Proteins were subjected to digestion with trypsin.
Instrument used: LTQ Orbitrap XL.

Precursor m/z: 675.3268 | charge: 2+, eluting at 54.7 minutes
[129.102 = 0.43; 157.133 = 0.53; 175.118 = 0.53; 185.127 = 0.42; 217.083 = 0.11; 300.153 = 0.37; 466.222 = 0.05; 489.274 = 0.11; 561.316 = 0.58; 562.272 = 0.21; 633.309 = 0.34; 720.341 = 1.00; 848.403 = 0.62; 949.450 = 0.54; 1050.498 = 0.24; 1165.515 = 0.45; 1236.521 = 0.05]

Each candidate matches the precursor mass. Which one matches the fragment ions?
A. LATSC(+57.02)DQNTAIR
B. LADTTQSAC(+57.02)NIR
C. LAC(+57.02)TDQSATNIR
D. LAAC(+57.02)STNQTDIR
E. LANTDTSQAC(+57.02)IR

B; LADTTQSAC(+57.02)NIR.

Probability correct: 99%
Peak labels: 720.341 y6, 848.403 y7, 949.450 y8, 157.133 a2, 175.118 y1, 1165.515 y10, 185.127 b2, 300.153 b3, 633.309 y5, 1050.498 y9, 562.272 y4, 217.083 int. DT, 466.222 y8-H2O²⁺